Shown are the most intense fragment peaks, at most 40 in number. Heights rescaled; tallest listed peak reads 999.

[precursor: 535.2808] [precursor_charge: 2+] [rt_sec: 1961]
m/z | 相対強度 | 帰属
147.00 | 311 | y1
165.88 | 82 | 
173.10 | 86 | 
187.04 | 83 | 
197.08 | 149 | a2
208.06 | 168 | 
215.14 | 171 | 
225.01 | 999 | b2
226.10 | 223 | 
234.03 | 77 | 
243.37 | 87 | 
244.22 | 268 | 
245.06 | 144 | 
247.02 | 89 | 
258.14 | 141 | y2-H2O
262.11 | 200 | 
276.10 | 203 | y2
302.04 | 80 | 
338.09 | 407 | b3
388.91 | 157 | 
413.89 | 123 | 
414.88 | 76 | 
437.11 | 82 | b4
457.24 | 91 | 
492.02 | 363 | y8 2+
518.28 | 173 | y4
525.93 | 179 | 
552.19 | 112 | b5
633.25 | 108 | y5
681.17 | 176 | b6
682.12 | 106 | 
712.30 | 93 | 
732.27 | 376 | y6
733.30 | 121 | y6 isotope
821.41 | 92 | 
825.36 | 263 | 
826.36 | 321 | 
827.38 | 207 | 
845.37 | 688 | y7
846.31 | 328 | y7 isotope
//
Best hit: SHIVDEIEK
How sure: 99%
Also possible: none in contention
Mods: none; Elemental formula: C46H76N12O17; Precursor error: +1.8 ppm; Bond coverage: 8 of 8; From protein: Pyruvate, phosphate dikinase (ppdK, D6GPQ7); Location: 718-726

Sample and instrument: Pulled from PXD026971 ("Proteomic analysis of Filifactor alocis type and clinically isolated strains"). The sample was taken from Filifactor alocis. Sample details: material: cells; medium: fastidious anaerobe agar; time: 3 days; extract: tryptic digest (PreOmics iST). The sample was digested using trypsin. Acquisition details: instrument Orbitrap Fusion, fragmentation HCD. Fragment m/z values are accurate only to about 0.5.